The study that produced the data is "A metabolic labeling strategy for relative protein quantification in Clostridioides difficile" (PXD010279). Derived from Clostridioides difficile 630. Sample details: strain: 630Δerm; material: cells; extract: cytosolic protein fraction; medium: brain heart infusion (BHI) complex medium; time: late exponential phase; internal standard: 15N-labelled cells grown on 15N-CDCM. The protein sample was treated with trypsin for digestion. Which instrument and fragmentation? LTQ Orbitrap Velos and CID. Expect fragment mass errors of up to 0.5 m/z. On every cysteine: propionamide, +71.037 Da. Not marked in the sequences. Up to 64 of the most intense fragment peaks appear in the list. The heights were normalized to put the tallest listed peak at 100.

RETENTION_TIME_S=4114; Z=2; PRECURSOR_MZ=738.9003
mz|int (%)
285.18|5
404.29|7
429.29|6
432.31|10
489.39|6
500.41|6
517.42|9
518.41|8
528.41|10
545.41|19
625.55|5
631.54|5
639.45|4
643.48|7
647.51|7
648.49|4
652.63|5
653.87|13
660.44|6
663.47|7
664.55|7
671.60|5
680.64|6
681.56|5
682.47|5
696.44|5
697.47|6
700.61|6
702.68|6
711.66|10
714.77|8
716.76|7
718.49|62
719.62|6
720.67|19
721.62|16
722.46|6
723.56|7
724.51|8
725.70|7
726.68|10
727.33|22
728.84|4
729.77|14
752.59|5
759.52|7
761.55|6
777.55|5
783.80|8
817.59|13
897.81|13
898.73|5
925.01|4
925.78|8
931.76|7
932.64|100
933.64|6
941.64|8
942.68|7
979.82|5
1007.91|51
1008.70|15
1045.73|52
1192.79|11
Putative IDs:
1. VANFLN(+0.98)VSLEELK - 99%
PTMs: deamidation on N6; Elemental formula: C67H109N15O22; Monoisotopic mass: 1475.7872 Da; Explained intensity: 52%; Bonds covered: 8 of 12; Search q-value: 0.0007; Source protein: Oxidative stress glutamate synthase (CD630_08280, Q18A21); Taxon: Clostridioides difficile
Identified fragments:
b3	285.18
a4	404.29
b4	432.31
y4-H2O	500.41
a5	517.42
y4	518.41
b5-NH3	528.41
b5	545.41
y5	631.54
b6-NH3	643.48
y11 2+	653.87
b6	660.44
y6	718.49
y6 M+1	719.62
parent-H2O 2+	729.77
b7	759.52
y7	817.59
y8	932.64
y8 M+1	933.64
b9-H2O	941.64
y9	1045.73
y10	1192.79